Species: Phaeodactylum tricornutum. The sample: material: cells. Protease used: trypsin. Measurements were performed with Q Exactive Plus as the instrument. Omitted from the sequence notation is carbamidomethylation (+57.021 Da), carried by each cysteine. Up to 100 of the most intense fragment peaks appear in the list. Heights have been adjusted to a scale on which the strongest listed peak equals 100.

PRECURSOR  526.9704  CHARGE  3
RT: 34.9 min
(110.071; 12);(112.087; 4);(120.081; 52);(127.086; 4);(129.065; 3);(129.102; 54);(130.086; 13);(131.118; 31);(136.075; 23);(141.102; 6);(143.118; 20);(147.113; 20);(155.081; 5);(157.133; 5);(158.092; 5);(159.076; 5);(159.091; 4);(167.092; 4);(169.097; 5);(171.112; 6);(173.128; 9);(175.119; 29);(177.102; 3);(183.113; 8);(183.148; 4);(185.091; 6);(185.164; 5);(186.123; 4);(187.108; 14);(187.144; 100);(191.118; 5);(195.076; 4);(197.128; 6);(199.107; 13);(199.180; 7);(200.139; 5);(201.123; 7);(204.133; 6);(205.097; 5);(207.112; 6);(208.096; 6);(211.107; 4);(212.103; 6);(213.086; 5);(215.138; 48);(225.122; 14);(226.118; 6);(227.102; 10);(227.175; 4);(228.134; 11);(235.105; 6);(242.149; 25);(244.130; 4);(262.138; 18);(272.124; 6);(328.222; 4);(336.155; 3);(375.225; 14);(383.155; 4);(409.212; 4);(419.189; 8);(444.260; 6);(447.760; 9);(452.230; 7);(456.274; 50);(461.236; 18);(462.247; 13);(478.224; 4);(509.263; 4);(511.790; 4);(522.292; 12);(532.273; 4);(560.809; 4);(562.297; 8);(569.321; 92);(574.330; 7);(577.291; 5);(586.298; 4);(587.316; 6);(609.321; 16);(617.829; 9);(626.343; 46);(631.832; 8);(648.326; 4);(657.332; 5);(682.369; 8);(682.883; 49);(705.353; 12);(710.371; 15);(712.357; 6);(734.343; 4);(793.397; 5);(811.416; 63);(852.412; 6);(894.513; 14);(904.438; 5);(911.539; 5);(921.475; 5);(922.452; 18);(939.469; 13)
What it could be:
#1 TLLNPEPTLRPTAR - high
Chemical formula: C69H119N21O21
Precursor error: +0.3 ppm
Explained intensity: 38%
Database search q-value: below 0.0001
Species: Phaeodactylum tricornutum
Measured neutral mass: 1577.889 Da
Ions assigned: y1 at 175.119 | y4 at 444.260 | y8 at 911.539 | y8²⁺ at 456.274 | y10²⁺ at 569.321 | y11²⁺ at 626.343 | y12²⁺ at 682.883 | b2 at 215.138 | b3 at 328.222 | y1-NH3 at 158.092 | y8-NH3 at 894.513 | y8-NH3²⁺ at 447.760 | y9-H2O²⁺ at 511.790 | y10-NH3²⁺ at 560.809 | y11-NH3²⁺ at 617.829 | b2-H2O at 197.128 | b5-NH3 at 522.292 | a2 at 187.144 | imm(R-NH3) at 112.087